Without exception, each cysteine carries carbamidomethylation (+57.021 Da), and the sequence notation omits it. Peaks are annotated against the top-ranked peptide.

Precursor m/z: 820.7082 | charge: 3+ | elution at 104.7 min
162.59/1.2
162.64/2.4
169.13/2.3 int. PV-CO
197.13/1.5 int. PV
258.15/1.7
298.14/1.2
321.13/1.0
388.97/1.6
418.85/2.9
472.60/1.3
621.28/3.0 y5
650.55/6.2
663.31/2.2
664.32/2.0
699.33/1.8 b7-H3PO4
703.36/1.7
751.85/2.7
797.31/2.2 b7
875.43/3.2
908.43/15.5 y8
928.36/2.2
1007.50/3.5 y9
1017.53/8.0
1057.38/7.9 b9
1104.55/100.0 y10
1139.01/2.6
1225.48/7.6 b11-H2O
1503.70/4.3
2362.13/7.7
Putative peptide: KAQS[Phospho]AACMEVSLPVSSLTEESR 0.90
Mods: phosphorylation on S4
Chemical formula: C97H167N28O40PS2
Share of listed intensity explained: 72%
Cleavages seen: 6 of 21
Order not fixed by the main ion series: K1-C7, M8-E9, V10-L12, S15-L17, T18-R22

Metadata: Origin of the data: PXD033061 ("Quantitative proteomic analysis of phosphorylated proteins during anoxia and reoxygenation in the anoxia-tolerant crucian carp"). This one is from Carassius carassius. Experimental condition: material: brain; extract: phosphopeptides (TiO2 enrichment). The digesting enzyme was trypsin. The experiment used Q Exactive as its mass spectrometer.